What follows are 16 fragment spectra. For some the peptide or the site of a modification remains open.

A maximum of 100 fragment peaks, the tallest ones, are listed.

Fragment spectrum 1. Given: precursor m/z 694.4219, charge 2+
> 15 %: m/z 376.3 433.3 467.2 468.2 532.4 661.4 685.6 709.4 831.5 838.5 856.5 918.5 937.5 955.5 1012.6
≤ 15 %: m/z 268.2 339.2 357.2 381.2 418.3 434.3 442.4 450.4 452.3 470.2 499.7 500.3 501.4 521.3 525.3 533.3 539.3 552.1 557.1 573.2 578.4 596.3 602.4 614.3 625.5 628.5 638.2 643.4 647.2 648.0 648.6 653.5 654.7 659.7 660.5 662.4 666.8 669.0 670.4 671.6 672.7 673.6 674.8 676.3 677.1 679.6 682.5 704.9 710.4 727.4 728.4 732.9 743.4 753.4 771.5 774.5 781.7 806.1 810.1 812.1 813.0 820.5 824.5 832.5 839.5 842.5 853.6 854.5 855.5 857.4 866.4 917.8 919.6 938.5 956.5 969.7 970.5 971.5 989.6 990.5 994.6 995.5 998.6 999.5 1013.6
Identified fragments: 268.2 b3-18 | 376.3 y1 | 381.2 b4-18 | 433.3 y2 | 434.3 y2 isotope | 452.3 b5-18 | 470.2 b5 | 532.4 y3 | 533.3 y3 isotope | 539.3 b6-18 | 596.3 b7-18 | 602.4 y10^2+ | 614.3 b7 | 661.4 y4 | 662.4 y4 isotope | 685.6 precursor-18^2+ | 709.4 b8-18 | 710.4 b8-18 isotope | 727.4 b8 | 728.4 b8 isotope | 774.5 y5 | 831.5 y6 | 832.5 y6 isotope | 838.5 b9-18 | 839.5 b9-18 isotope | 856.5 b9 | 857.4 b9 isotope | 918.5 y7 | 919.6 y7 isotope | 937.5 b10-18 | 938.5 b10-18 isotope | 955.5 b10 | 956.5 b10 isotope | 989.6 y8 | 990.5 y8 isotope | 994.6 b11-18 | 995.5 b11-18 isotope | 1012.6 b11 | 1013.6 b11 isotope
Assignment: IATLASGLEVGK[TMT6plex]
Match probability: 0.99
Other contenders: none in contention

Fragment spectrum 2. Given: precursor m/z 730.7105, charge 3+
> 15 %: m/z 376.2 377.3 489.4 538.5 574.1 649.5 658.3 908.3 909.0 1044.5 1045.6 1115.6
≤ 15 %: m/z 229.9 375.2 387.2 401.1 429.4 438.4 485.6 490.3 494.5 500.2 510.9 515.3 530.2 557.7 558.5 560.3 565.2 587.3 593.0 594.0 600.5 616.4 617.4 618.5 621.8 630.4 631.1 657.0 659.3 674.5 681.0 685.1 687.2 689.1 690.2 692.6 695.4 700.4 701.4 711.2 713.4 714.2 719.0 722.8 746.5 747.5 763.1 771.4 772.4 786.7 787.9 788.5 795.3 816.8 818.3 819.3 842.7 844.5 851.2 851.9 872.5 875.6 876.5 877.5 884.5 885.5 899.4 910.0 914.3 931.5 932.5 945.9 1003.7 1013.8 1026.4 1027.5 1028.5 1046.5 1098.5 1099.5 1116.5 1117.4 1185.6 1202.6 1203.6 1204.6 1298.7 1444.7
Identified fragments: 376.2 y1 | 377.3 y1 isotope | 489.4 y2 | 490.3 y2 isotope | 538.5 y7^2+ | 560.3 b5 | 574.1 y8^2+ | 617.4 y3 | 630.4 y9^2+ | 649.5 b12-18^2+ | 658.3 b12^2+ | 687.2 y10^2+ | 746.5 y4 | 747.5 y4 isotope | 818.3 b7 | 819.3 b7 isotope | 875.6 y5 | 876.5 y5 isotope | 908.3 b16^2+ | 931.5 b8 | 932.5 b8 isotope | 1044.5 b9 | 1045.6 b9 isotope | 1115.6 b10 | 1116.5 b10 isotope | 1185.6 b11-17 | 1202.6 b11 | 1298.7 b12-17 | 1444.7 b13
Assignment: NADMQEELIASLEEQLK[TMT6plex]
Match probability: 0.99
Other contenders: none in contention

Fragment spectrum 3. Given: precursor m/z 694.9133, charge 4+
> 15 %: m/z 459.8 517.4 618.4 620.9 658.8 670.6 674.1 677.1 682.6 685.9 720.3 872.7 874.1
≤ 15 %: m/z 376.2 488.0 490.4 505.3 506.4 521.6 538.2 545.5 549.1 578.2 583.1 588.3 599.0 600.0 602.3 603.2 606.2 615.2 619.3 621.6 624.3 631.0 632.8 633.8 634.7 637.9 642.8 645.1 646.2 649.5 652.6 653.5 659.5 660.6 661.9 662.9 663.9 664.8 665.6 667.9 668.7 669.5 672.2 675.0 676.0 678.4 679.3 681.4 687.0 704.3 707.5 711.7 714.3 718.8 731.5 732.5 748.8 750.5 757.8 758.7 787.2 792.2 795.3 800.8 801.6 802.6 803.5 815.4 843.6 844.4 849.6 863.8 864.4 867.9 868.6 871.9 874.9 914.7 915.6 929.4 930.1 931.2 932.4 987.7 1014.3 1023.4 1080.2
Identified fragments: 376.2 y1 | 459.8 b4^2+ | 505.3 y2 | 506.4 y2 isotope | 517.4 b5^2+ | 583.1 b10^3+ | 618.4 y3 | 658.8 b12^3+ or y14^3+ | 682.6 b13^3+ | 720.3 b14^3+ | 802.6 y5 | 871.9 y12^2+ | 874.1 b10^2+ | 915.6 y6 | 1023.4 b13^2+
Assignment: [TMT6plex]-K[TMT6plex]SEDDGIGK[TMT6plex]ENLAILEK[TMT6plex] via the M+1 peak
Match probability: 0.99
Other contenders: none in contention

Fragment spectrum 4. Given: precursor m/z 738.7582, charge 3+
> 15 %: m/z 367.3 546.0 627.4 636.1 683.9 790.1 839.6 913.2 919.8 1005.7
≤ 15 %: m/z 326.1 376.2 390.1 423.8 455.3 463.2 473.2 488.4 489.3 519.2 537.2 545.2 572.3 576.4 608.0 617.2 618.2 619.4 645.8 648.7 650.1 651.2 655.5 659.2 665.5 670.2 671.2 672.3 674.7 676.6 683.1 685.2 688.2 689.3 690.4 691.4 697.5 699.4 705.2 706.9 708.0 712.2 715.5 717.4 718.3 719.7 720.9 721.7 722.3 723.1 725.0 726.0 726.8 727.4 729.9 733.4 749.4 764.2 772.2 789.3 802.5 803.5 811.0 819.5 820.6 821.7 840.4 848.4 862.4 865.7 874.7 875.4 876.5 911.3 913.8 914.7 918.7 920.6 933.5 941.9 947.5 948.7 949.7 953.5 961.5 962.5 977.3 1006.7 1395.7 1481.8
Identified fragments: 367.3 y2^2+ | 376.2 y1 | 390.1 b5 | 488.4 y4^2+ | 519.2 b6-18 | 537.2 b6 | 546.0 y5^2+ | 618.2 b7-18 | 627.4 y6^2+ | 636.1 b7 | 683.9 y7^2+ | 733.4 y8^2+ or y2 | 749.4 b8 | 790.1 y9^2+ | 839.6 y10^2+ | 848.4 b9 | 913.2 y11^2+ | 919.8 b15^2+ | 948.7 y12^2+ | 961.5 b10 | 962.5 b10 isotope | 977.3 y13^2+ | 1005.7 y14^2+ | 1481.8 b14
Assignment: GM[Oxidation]GGAFVLVLYDEIK[TMT6plex]K[TMT6plex]
Match probability: 0.50
Other contenders: GM[Oxidation]GGAFVLVLYDELK[TMT6plex]K[TMT6plex] (confidence 0.50)
The sequence fits with Ile and with Leu.

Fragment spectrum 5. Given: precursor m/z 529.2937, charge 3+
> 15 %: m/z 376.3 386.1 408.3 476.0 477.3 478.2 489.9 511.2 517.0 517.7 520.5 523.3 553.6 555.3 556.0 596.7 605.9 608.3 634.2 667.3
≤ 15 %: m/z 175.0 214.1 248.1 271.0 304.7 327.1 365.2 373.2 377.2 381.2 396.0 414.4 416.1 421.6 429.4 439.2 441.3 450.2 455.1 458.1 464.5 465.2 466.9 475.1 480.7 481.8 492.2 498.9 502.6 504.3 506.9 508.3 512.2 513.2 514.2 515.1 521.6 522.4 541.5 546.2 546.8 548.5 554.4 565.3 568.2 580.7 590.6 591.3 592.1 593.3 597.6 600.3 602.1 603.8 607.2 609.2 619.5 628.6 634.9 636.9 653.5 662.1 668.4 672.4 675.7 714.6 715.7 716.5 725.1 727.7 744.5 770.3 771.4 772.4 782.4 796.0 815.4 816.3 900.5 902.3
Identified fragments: 376.3 y1 | 377.2 y1 isotope | 408.3 b6^2+ | 441.3 y6-18^2+ | 477.3 y2 | 478.2 y2 isotope | 489.9 b7^2+ | 523.3 precursor-18^3+ | 555.3 b8^2+ | 605.9 b9^2+ | 608.3 y3 | 609.2 y3 isotope | 744.5 b5 | 771.4 y4 | 772.4 y4 isotope | 815.4 b6
Assignment: K[TMT6plex]DVDGAYMTK[TMT6plex]
Match probability: 0.85
Other contenders: none in contention

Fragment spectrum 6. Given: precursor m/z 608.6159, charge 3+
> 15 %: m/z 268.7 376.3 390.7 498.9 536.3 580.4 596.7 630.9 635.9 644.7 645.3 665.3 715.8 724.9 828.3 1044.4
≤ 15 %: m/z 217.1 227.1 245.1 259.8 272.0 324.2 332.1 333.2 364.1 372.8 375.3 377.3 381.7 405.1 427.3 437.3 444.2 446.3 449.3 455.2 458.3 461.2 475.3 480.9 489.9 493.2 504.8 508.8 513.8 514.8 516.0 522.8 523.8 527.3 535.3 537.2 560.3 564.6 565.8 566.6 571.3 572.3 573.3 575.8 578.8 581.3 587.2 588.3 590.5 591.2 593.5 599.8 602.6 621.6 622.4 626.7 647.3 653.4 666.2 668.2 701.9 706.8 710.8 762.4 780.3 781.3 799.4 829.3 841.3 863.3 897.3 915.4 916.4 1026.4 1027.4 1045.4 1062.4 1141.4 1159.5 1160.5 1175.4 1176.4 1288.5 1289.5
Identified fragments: 227.1 b2 | 268.7 y2^2+ | 376.3 y1 | 377.3 y1 isotope | 390.7 y4^2+ | 455.2 y5^2+ | 489.9 y6-18^2+ | 493.2 b4 | 498.9 y6^2+ | 522.8 b9^2+ | 536.3 y2 | 537.2 y2 isotope | 580.4 y7^2+ or b10^2+ | 635.9 b11-18^2+ | 644.7 b11^2+ | 665.3 y3 or b6 | 715.8 b12-18^2+ | 724.9 b12^2+ | 762.4 y4-18 | 780.3 y4 | 781.3 y4 isotope | 799.4 y11^2+ | 828.3 b7 | 829.3 b7 isotope | 897.3 b8-18 | 915.4 b8 | 916.4 b8 isotope | 1026.4 b9-18 | 1027.4 b9-18 isotope | 1044.4 b9 | 1045.4 b9 isotope | 1159.5 y7 or b10 | 1288.5 b11 | 1289.5 b11 isotope
Assignment: IIHEDGYSEDEC[Carbamidomethyl]K[TMT6plex]
Match probability: 0.99
Other contenders: none in contention

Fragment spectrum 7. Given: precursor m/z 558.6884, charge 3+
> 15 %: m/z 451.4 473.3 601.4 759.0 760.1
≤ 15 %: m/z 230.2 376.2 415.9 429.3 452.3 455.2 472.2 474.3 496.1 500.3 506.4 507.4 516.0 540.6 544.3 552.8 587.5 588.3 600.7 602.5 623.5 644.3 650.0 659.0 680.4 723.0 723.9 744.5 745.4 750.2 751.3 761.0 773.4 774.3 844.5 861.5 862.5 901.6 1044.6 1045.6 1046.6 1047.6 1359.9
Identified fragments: 376.2 y1 | 429.3 b2 | 451.4 y4^2+ | 473.3 y2 | 474.3 y2 isotope | 500.3 b3 | 544.3 y6^2+ | 552.8 precursor-18^3+ | 587.5 b4 | 588.3 b4 isotope | 601.4 b8^2+ | 623.5 y8^2+ | 659.0 y9^2+ | 773.4 b6 | 774.3 b6 isotope | 844.5 b7 | 901.6 y4
Assignment: K[TMT6plex]AASGEAK[TMT6plex]PK[TMT6plex]
Match probability: 0.65
Other contenders: [TMT6plex]-KAASGEAK[TMT6plex]PK[TMT6plex] (confidence 0.35)
Too few site-determining ions to place the modification firmly.

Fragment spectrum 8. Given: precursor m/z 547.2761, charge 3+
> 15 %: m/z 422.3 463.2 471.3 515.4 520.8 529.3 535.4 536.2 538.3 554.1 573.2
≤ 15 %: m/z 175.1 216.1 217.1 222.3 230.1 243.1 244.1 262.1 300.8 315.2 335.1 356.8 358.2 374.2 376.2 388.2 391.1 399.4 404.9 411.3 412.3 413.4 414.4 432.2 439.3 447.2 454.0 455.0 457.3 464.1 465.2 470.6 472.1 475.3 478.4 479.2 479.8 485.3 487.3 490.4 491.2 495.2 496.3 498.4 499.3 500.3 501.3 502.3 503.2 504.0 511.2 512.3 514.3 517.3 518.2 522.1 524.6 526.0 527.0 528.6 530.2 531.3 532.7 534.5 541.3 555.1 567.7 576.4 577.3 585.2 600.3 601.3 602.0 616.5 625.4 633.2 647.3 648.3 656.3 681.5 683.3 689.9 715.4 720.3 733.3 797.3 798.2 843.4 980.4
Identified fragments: 175.1 y1 | 262.1 y2 | 374.2 y3-17 | 391.1 y3 | 413.4 b5-18^2+ | 422.3 b5^2+ | 463.2 y7^2+ | 471.3 b2 | 472.1 b2 isotope | 479.2 b6^2+ | 520.8 y8^2+ | 541.3 precursor-18^3+ | 554.1 y4 | 555.1 y4 isotope | 576.4 y9-18^2+ | 585.2 y9^2+ | 600.3 b3 | 601.3 b3 isotope | 625.4 b8^2+ | 683.3 y5 | 689.9 b9^2+ | 715.4 b4 | 797.3 y6 | 798.2 y6 isotope | 843.4 b5
Assignment: K[TMT6plex]LEDQNEYESR
Match probability: 0.98
Other contenders: none in contention

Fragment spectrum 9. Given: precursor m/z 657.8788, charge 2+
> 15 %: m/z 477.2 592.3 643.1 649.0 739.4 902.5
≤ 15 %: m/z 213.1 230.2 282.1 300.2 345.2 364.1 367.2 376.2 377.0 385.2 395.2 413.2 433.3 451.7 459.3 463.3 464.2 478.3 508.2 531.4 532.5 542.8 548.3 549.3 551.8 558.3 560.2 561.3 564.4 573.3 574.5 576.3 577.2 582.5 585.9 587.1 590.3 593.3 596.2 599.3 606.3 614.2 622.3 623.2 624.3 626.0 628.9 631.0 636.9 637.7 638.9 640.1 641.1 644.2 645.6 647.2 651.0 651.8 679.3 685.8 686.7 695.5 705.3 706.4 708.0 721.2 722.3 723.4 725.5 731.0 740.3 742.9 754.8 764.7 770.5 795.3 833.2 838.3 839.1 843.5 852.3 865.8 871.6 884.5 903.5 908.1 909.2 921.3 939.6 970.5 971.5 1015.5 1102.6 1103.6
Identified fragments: 213.1 b2 | 282.1 b3-18 | 300.2 b3 | 376.2 y1 | 395.2 b4-18 | 413.2 b4 | 459.3 y2-18 | 477.2 y2 | 478.3 y2 isotope | 548.3 a5 | 551.8 y7^2+ | 558.3 b5-18 | 576.3 b5 | 577.2 b5 isotope | 592.3 y3 | 593.3 y3 isotope | 649.0 precursor-18^2+ | 705.3 b6-18 | 706.4 b6-18 isotope | 723.4 b6 | 739.4 y4 | 740.3 y4 isotope | 838.3 b7 | 839.1 b7 isotope | 884.5 y5-18 | 902.5 y5 | 903.5 y5 isotope | 921.3 b8-18 | 1015.5 y6 | 1102.6 y7 | 1103.6 y7 isotope
Assignment: LVSLYFDTK[TMT6plex]
Match probability: 0.99
Other contenders: none in contention

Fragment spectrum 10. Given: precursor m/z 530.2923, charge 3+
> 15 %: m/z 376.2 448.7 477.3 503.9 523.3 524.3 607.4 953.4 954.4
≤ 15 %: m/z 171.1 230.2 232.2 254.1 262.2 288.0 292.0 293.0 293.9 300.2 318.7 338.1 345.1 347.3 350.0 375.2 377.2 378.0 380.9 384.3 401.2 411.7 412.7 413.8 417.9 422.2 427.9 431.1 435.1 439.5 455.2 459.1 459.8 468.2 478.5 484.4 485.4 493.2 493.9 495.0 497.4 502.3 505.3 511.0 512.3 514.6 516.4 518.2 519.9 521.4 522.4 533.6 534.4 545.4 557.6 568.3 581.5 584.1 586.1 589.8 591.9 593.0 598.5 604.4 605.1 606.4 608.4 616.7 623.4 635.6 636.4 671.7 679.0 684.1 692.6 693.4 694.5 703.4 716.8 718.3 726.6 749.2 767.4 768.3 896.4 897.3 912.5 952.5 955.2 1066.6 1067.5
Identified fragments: 262.2 y2^2+ | 318.7 y3^2+ | 347.3 y4^2+ | 375.2 b5-18^2+ | 376.2 y1 | 377.2 y1 isotope | 411.7 y5^2+ | 448.7 b6^2+ | 468.2 b7-18^2+ | 477.3 b7^2+ | 505.3 y2-18 | 523.3 y2 | 524.3 y2 isotope | 604.4 b4 | 607.4 b9^2+ | 636.4 y3 | 693.4 y4 | 694.5 y4 isotope | 767.4 b5 | 768.3 b5 isotope | 896.4 b6 | 897.3 b6 isotope | 953.4 b7 | 954.4 b7 isotope | 1066.6 b8 | 1067.5 b8 isotope
Assignment: [TMT6plex]-N[Deamidated]GTTYEGIFK[TMT6plex]
Match probability: 0.75
Other contenders: none in contention

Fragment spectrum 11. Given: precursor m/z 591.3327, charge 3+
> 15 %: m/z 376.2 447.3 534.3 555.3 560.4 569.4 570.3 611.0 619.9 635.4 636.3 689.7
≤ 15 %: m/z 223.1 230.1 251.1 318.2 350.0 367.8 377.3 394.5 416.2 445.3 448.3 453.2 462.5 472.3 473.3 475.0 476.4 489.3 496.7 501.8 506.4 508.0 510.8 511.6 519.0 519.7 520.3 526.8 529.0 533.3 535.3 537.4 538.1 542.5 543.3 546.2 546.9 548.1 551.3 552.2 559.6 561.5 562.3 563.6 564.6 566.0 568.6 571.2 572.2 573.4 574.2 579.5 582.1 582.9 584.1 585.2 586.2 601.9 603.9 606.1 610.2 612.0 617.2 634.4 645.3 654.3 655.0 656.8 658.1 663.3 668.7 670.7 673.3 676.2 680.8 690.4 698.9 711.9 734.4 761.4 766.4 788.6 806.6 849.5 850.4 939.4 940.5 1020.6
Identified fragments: 251.1 b2 | 376.2 y1 | 377.3 y1 isotope | 447.3 y2 | 448.3 y2 isotope | 508.0 y10^3+ | 510.8 b7-18^2+ | 519.7 b7^2+ | 534.3 y3 | 535.3 y3 isotope | 560.4 b8-18^2+ | 569.4 b8^2+ | 611.0 b9-18^2+ | 619.9 b9^2+ | 635.4 y4 | 636.3 y4 isotope | 689.7 b11-18^2+ | 711.9 y9^2+ | 734.4 y5 | 849.5 y6 | 850.4 y6 isotope
Assignment: SYVSEK[TMT6plex]DVTSAK[TMT6plex]
Match probability: 0.99
Other contenders: none in contention

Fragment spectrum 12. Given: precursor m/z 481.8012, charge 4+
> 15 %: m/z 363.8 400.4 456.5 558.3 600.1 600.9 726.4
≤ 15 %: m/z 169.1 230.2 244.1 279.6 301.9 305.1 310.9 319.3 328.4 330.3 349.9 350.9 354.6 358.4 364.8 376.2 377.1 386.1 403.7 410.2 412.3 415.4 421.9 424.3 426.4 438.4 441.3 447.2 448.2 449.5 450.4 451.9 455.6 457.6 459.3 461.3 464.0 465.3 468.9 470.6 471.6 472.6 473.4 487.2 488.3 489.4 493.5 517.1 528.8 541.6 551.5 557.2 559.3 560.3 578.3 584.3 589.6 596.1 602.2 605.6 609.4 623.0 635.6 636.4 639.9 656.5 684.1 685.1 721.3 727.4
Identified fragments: 328.4 b4^2+ | 363.8 b5^2+ | 376.2 y1 | 377.1 y1 isotope | 400.4 y7^3+ | 412.3 b6^2+ | 447.2 y2 | 448.2 y2 isotope | 456.5 y9^3+ | 487.2 b2 | 488.3 b2 isotope | 551.5 y6^2+ | 558.3 b3 | 600.1 y7^2+ | 635.6 y8^2+ | 684.1 y9^2+ | 726.4 b5 | 727.4 b5 isotope
Assignment: K[TMT6plex]EAPAPPK[TMT6plex]AEAK[TMT6plex]
Match probability: 0.55
Other contenders: [TMT6plex]-KEAPAPPK[TMT6plex]AEAK[TMT6plex] (confidence 0.40)
Too few site-determining ions to place the modification firmly.

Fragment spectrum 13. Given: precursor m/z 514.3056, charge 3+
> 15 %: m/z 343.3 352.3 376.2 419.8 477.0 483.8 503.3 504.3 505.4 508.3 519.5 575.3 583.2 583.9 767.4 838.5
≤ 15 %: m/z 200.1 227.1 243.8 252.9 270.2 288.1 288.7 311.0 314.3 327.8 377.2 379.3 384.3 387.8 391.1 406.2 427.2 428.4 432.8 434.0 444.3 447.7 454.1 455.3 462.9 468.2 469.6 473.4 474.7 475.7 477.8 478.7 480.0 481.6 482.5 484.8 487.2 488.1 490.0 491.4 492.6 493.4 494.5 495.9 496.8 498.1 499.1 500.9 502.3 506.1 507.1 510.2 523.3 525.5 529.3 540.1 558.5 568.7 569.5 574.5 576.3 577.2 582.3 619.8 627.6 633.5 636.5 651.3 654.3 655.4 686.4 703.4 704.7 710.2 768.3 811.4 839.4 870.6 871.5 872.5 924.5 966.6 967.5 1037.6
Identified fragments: 270.2 b2 | 288.1 y3^2+ | 352.3 y4^2+ | 376.2 y1 | 377.2 y1 isotope | 384.3 b7^2+ | 387.8 y5^2+ | 419.8 b8^2+ | 474.7 b9-18^2+ | 483.8 b9^2+ | 504.3 y2 | 505.4 y2 isotope | 508.3 precursor-18^3+ | 519.5 b10^2+ | 523.3 y8^2+ | 575.3 y3 | 576.3 y3 isotope | 583.2 b5 or b11^2+ | 654.3 b6 | 655.4 b6 isotope | 703.4 y4 | 767.4 b7 | 768.3 b7 isotope | 838.5 b8 | 839.4 b8 isotope | 966.6 b9 | 967.5 b9 isotope | 1037.6 b10
Assignment: LRPESALAQAQK[TMT6plex]
Match probability: 0.99
Other contenders: none in contention

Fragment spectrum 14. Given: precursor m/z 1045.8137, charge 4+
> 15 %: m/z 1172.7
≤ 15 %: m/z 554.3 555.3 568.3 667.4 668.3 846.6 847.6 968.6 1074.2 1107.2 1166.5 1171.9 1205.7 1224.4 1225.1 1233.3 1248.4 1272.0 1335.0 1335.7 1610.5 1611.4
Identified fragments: 568.3 b7 | 667.4 b8 | 668.3 b8 isotope | 846.6 y5 | 847.6 y5 isotope | 1171.9 y30^3+ | 1224.4 y32^3+ or y19-18^2+
Assignment: AIAIAAGVPVVPGTDAPITSLHEAHEFSNTYGFPIIFK[TMT6plex]
Match probability: 0.60
Other contenders: none in contention

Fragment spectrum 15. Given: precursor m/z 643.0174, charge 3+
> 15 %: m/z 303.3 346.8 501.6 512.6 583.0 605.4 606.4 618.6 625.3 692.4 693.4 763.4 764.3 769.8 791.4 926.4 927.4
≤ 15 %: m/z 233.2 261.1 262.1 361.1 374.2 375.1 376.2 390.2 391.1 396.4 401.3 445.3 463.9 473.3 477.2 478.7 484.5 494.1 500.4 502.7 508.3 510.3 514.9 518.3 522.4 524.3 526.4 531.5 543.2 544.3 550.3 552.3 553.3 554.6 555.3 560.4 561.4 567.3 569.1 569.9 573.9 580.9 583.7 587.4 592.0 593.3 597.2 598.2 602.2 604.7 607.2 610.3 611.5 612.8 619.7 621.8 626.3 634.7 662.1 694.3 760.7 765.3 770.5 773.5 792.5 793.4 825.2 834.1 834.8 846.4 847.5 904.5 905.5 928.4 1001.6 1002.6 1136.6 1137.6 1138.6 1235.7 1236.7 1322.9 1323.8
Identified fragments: 233.2 a2 | 261.1 b2 | 303.3 y5^2+ | 346.8 y6^2+ | 390.2 b3 | 391.1 b3 isotope | 463.9 b7^2+ | 501.6 y9^2+ | 508.3 y4 | 512.6 b8^2+ | 569.1 b9^2+ | 583.0 y10^2+ | 587.4 y5-18 | 605.4 y5 | 606.4 y5 isotope | 618.6 b10^2+ | 662.1 b11^2+ | 692.4 y6 | 693.4 y6 isotope | 763.4 b6 | 769.8 y13^2+ | 791.4 y7 | 792.5 y7 isotope | 834.1 y14^2+ | 904.5 y8 | 926.4 b7 | 1001.6 y9 | 1136.6 b9 | 1235.7 b10
Assignment: FLEPYIYPLVSPFVSR
Match probability: 0.99
Other contenders: none in contention

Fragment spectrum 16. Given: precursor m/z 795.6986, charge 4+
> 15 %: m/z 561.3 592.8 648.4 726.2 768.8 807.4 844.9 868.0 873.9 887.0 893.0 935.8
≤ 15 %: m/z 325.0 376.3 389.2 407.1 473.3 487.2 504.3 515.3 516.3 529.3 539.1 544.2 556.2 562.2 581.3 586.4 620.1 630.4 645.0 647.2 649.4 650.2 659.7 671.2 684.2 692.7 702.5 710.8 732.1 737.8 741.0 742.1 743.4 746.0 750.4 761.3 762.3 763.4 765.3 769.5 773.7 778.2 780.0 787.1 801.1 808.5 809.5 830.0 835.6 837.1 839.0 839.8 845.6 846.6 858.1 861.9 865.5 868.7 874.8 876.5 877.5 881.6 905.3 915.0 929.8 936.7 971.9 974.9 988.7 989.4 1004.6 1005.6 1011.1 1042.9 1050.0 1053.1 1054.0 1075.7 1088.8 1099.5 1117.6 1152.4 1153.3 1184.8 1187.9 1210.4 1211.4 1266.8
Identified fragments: 376.3 y1 | 504.3 y2 | 561.3 y3 | 562.2 y3 isotope | 648.4 y4 | 649.4 y4 isotope | 702.5 b13^3+ | 726.2 b14^3+ | 743.4 y5-18 | 768.8 b15^3+ | 807.4 b16^3+ | 844.9 b17^3+ | 873.9 b18^3+ | 876.5 y6 | 877.5 y6 isotope | 887.0 b10^2+ | 893.0 b19^3+ | 935.8 b20^3+ | 1004.6 y7 | 1053.1 b13^2+ | 1088.8 b14^2+ | 1266.8 b17^2+
Assignment: [TMT6plex]-K[TMT6plex]SEK[TMT6plex]PLEN[Deamidated]GTGFQAQDISGQK[TMT6plex]
Match probability: 0.75
Other contenders: [TMT6plex]-K[TMT6plex]SEK[TMT6plex]PLENGTGFQ[Deamidated]AQDISGQK[TMT6plex] (confidence 0.20)
Too few site-determining ions to place the modification firmly.

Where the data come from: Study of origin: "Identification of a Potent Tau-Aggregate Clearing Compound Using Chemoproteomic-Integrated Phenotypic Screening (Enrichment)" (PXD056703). Sample from Homo sapiens. Recorded for this sample: strain: SH-SY5Y; material: cell lysate; extract: streptavidin enrichment of probe-labelled proteins. Digestion was done with trypsin. Which instrument and fragmentation? Orbitrap Fusion Lumos and CID. Fragment m/z values are accurate only to about 0.5.